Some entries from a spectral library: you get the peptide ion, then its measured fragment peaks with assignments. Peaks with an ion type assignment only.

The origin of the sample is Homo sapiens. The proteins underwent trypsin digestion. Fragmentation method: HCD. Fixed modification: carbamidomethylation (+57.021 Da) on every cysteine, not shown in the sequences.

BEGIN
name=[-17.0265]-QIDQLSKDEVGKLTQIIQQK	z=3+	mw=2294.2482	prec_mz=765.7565
ProductMz,intensity %,Annotation
129.102,100,y1-H2O
130.086,16,y1-NH3
147.112,25,y1
186.123,44,GK internal
197.128,32,a2
225.122,16,b2
230.112,12,TQ internal
242.148,16,QL internal
244.091,52,DQ internal
257.159,18,y2-H2O
258.143,41,y2-NH3
275.170,23,y2
340.148,39,b3
343.195,24,LTQ internal
357.175,56,IDQ internal
385.218,29,y3-H2O
386.201,33,y3-NH3
403.228,26,y3
440.211,18,a4
456.278,17,LTQI internal
468.206,61,b4
516.311,36,y4
581.290,23,b5
629.395,26,y5
668.319,12,b6
710.372,12,b13-H2O 2+
740.424,13,y6-NH3
757.451,23,y6
814.469,12,y14 2+
857.983,25,y15 2+
858.498,69,y7
911.442,23,b8
971.583,37,y8
1040.482,30,b9
1139.554,19,b10
1156.699,17,y10
END
Chance of being right: 0.99